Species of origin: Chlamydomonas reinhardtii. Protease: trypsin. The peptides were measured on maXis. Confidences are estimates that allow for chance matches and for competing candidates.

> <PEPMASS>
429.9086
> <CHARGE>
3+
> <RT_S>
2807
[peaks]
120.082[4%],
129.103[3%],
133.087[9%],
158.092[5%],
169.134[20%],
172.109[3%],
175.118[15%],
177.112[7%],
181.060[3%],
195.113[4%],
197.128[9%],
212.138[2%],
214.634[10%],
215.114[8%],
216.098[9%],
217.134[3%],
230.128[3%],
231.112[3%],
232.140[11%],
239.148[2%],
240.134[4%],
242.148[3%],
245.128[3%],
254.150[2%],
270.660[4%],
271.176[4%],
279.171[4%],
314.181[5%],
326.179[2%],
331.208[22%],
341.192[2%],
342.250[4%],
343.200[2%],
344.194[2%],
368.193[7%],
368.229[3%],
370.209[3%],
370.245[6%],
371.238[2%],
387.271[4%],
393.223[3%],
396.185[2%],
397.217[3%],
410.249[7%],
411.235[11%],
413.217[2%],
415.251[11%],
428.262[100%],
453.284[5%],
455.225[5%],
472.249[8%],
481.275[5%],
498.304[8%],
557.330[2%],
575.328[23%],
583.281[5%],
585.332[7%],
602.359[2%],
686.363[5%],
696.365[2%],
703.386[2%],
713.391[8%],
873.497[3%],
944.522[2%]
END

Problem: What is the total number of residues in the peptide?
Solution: Number of residues: 12.

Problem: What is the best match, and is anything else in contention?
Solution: SQKAGLQFPVGR
Estimated confidence: firm, 99%

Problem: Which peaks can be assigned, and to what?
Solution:
| m/z | ion |
|---|---|
| 120.082 | immonium F |
| 158.092 | y1-17 |
| 169.134 | int PV-28 |
| 175.118 | y1 |
| 197.128 | int PV |
| 214.634 | y4^2 |
| 215.114 | y2-17 |
| 216.098 | b2 |
| 217.134 | int FP-28 |
| 232.140 | y2 |
| 242.148 | int LQ |
| 245.128 | int FP |
| 254.150 | int PVG |
| 314.181 | y3-17 |
| 326.179 | b3-18 |
| 331.208 | y3 |
| 344.194 | b3 |
| 370.209 | int AGLQ |
| 370.245 | int KAGL |
| 397.217 | b4-18 |
| 410.249 | y4-18 |
| 411.235 | y4-17 |
| 428.262 | y4 |
| 455.225 | b5-17 |
| 472.249 | b5 |
| 575.328 | y5 |
| 585.332 | b6 |
| 686.363 | y6-17 |
| 696.365 | b7-17 |
| 703.386 | y6 |
| 713.391 | b7 |
| 873.497 | y8 |
| 944.522 | y9 |

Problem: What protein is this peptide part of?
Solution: Histone H2A (CHLRE_13g567700v5, A8HRZ9), residues 33 to 44.

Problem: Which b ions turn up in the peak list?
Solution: b2, b3, b5, b6 and b7.